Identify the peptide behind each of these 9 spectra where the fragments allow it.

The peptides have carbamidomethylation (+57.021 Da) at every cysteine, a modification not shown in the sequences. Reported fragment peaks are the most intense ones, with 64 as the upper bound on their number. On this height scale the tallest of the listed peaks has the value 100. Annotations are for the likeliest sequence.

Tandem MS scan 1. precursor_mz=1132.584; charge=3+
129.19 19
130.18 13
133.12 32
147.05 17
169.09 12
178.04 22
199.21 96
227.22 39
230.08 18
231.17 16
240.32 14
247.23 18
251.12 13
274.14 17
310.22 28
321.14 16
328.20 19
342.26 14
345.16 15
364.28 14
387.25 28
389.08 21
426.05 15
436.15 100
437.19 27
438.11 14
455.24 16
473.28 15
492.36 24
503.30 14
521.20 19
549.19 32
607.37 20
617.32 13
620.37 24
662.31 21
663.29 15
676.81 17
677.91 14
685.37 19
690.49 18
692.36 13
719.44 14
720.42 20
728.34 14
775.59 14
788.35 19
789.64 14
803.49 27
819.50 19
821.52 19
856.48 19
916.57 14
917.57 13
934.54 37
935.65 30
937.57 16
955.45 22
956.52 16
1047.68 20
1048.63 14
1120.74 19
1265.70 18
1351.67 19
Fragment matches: 147.05 = y1 | 199.21 = a2 | 227.22 = b2 | 310.22 = y2 | 387.25 = b3 | 455.24 = y3-18 | 473.28 = y3 | 620.37 = y4 | 662.31 = b5 | 719.44 = y5 | 916.57 = y7-18 | 934.54 = y7 | 1120.74 = y9
Best hit: LICCDILDVLDKHLIPAANTGESKVFYYK (0.90)
Monoisotopic mass: 3394.7305 Da | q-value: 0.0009

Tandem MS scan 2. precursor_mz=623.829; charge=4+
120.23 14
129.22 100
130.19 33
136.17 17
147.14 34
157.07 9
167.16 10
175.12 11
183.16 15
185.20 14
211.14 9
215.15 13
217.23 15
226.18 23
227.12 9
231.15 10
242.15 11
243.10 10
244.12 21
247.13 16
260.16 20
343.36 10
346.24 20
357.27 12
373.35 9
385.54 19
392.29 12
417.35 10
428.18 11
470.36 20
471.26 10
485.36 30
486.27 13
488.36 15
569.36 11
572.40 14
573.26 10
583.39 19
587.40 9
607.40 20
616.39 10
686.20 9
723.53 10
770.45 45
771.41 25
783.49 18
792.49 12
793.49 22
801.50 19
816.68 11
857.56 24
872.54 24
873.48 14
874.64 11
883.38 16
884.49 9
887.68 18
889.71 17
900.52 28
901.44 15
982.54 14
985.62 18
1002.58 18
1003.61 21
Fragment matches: 120.23 = imm F | 129.22 = y1-18 | 147.14 = y1 | 242.15 = b2-18 or y2-18 | 260.16 = b2 or y2 | 373.35 = y3 | 470.36 = y4 | 488.36 = b4 | 616.39 = b5 | 887.68 = y7 | 889.71 = y15(2+) | 1002.58 = y8
Best hit: KMIDKVFGVDDNQDFNRPIIK (0.99)
Monoisotopic mass: 2491.2893 Da | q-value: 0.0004

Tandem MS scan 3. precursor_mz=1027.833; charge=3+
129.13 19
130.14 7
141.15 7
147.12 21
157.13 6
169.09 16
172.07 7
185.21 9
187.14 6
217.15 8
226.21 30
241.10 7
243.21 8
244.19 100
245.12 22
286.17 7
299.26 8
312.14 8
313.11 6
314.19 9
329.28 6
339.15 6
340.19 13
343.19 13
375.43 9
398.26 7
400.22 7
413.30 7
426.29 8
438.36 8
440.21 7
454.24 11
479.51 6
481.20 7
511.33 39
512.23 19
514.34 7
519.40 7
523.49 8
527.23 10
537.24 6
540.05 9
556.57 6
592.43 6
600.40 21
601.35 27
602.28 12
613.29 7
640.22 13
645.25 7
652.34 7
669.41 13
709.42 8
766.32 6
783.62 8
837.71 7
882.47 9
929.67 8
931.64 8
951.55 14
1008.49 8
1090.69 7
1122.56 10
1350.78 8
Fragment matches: 129.13 = y1-18 | 147.12 = y1 | 157.13 = a2 | 185.21 = b2 | 226.21 = y2-18 | 244.19 = y2 | 299.26 = b3 | 339.15 = b4-17 | 343.19 = y3 | 426.29 = b5-17 | 511.33 = y5 | 613.29 = b7-18 | 652.34 = y7-17 | 669.41 = y7 | 882.47 = b10-18 | 951.55 = y10 | 1008.49 = y11 | 1122.56 = y13 | 1350.78 = y17
Best hit: AINGSMGPATLNTSSLSEGGGGGGGPANGTPAVPK (0.90)
Monoisotopic mass: 3080.4833 Da | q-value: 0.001

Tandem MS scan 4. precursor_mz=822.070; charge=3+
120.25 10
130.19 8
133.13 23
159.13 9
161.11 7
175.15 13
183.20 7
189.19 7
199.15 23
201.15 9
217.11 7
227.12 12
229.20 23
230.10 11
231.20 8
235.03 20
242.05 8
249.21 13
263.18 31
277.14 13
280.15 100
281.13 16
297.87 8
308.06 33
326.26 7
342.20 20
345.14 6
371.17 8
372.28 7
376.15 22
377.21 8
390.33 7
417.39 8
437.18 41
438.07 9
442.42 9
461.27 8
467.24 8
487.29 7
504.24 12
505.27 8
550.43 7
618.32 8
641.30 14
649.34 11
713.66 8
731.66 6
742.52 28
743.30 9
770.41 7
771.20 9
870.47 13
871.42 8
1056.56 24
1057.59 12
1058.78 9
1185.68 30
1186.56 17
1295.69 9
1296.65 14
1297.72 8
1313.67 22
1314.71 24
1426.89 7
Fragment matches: 120.25 = imm F | 133.13 = a1 | 159.13 = imm W | 175.15 = y1 | 280.15 = a2 | 308.06 = b2 | 417.39 = y3 | 437.18 = b3 | 438.07 = b3 13C | 487.29 = y4-17 | 504.24 = y4 | 641.30 = y5 | 742.52 = y6 | 770.41 = y12(2+) | 870.47 = y7 | 871.42 = y7 13C | 1056.56 = y8 | 1057.59 = y8 13C | 1185.68 = y9 | 1186.56 = y9 13C | 1295.69 = y10-18 | 1296.65 = y10-17 | 1297.72 = y10-17 13C | 1313.67 = y10 | 1426.89 = y11
Best hit: CFEFLDLLLQEWQTHSLER (0.99)
Monoisotopic mass: 2463.1893 Da | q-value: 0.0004

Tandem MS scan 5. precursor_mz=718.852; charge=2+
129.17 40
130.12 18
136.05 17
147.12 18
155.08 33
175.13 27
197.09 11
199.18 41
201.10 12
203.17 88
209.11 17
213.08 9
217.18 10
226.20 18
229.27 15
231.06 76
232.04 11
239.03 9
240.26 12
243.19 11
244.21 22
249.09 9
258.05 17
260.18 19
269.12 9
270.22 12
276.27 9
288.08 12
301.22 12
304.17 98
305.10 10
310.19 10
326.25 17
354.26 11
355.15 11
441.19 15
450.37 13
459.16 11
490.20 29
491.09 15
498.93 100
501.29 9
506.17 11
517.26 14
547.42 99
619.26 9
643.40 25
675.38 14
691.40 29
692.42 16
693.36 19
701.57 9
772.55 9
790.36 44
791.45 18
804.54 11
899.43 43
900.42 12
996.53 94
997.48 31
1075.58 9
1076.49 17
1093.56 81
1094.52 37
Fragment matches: 175.13 = y1 | 203.17 = a2 | 213.08 = b2-18 | 231.06 = b2 | 304.17 = y2 | 326.25 = b3-18 | 441.19 = b4 | 450.37 = y8(2+) | 498.93 = y9(2+) | 506.17 = y4 | 547.42 = y10(2+) | 643.40 = y5 | 899.43 = y8 | 900.42 = y8 13C | 996.53 = y9 | 997.48 = y9 13C | 1076.49 = y10-17 | 1093.56 = y10 | 1094.52 = y10 13C
Best hit: VMLPPGAQHSDER (0.99)
Monoisotopic mass: 1435.6878 Da | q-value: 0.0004

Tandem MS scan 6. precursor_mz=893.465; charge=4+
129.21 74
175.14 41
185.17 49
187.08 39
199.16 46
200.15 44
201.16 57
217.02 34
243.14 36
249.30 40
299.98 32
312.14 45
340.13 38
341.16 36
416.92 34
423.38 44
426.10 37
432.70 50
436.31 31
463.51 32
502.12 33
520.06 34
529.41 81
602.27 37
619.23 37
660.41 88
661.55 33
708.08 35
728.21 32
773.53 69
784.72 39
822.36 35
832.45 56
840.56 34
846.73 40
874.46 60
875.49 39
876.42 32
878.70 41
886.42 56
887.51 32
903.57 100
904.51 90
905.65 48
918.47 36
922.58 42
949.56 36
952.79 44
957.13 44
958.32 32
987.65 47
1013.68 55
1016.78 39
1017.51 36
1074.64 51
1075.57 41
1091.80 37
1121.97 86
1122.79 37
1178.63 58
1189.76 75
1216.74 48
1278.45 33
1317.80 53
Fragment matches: 175.14 = y1 | 185.17 = b2 | 416.92 = b8(2+) | 529.41 = y4 | 660.41 = y5 | 661.55 = y5 13C | 773.53 = y6 | 832.45 = b8 | 903.57 = b9 | 957.13 = y16(2+) | 987.65 = y8 | 1013.68 = y17(2+) | 1074.64 = y9 | 1075.57 = y9 13C | 1121.97 = y19(2+) | 1189.76 = y10 | 1216.74 = b12 | 1278.45 = y22(2+) | 1317.80 = y11
Best hit: LAKAAFDDAIAELDTLSEESYKDSTLIMQLLR (0.99)
Monoisotopic mass: 3569.8175 Da | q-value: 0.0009

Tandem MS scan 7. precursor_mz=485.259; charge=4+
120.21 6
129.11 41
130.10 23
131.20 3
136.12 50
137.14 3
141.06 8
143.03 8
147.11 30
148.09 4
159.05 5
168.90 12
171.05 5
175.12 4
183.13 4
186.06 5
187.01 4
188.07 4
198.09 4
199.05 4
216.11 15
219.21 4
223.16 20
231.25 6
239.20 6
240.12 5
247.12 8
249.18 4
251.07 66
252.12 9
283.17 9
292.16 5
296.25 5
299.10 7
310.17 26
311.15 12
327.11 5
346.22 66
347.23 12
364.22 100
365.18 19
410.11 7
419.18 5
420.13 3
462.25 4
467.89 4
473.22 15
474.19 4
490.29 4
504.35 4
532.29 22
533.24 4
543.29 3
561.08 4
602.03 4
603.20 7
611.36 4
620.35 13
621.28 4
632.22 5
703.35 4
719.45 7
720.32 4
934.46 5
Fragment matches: 120.21 = imm F | 129.11 = y1-18 | 136.12 = imm Y | 147.11 = y1 | 223.16 = a2 | 251.07 = b2 | 292.16 = y2-18 | 310.17 = y2 | 346.22 = b3-18 | 364.22 = b3 | 365.18 = b3 13C | 473.22 = y3 | 474.19 = y3 13C | 532.29 = b5 or y8(2+) | 611.36 = y10(2+) | 620.35 = y4 | 621.28 = y4 13C | 719.45 = y5 | 720.32 = y5 13C | 934.46 = y7
Best hit: HLIPAANTGESKVFYYK (0.99)
Monoisotopic mass: 1937.0047 Da | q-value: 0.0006

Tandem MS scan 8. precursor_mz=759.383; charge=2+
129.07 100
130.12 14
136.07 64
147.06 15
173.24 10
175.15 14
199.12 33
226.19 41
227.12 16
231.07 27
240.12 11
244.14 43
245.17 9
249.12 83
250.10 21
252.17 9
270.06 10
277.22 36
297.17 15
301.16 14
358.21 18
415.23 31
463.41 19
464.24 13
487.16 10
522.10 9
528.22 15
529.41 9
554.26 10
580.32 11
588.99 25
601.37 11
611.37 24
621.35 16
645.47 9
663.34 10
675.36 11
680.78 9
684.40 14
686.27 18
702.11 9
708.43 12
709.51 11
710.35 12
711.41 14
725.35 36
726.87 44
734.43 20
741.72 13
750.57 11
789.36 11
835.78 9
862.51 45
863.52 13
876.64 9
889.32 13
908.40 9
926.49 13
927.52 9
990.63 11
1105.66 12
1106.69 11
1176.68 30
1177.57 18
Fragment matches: 129.07 = y1-18 | 147.06 = y1 | 226.19 = b2 | 244.14 = y2 | 358.21 = a3 | 611.37 = b5 | 708.43 = b6 | 750.57 = precursor-18(2+)
Best hit: QPCQPPPVCLPPK (0.30)

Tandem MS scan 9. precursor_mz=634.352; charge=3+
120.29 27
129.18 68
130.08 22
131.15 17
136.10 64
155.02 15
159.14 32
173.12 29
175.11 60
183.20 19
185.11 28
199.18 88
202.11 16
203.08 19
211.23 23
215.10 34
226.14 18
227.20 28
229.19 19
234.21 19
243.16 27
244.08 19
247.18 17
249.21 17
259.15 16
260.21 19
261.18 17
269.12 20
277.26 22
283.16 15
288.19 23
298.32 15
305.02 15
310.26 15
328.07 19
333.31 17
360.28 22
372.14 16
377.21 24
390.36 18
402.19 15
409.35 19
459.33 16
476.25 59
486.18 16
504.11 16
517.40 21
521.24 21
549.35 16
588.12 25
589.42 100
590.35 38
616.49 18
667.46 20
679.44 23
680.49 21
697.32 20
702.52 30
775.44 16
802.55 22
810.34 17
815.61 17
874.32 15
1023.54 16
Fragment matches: 136.10 = imm Y | 175.11 = y1 | 211.23 = b3(2+) | 259.15 = y2-17 | 377.21 = y3 | 476.25 = y4 | 589.42 = y5 | 590.35 = y5 13C | 697.32 = b5 | 702.52 = y6 | 815.61 = y7
Best hit: EYKIYPYELLLVTTR (0.98)
Monoisotopic mass: 1900.0346 Da | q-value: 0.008

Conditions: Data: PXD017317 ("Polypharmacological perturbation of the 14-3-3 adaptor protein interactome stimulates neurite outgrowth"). Taxonomy: Rattus norvegicus. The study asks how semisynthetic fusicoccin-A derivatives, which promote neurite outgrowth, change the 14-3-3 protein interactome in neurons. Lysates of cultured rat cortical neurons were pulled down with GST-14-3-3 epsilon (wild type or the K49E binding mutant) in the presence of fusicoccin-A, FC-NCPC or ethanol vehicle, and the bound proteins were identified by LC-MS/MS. Digestion: trypsin. The experiment used Orbitrap Fusion as its mass spectrometer. The fragment scans are low resolution (about ±0.5 m/z).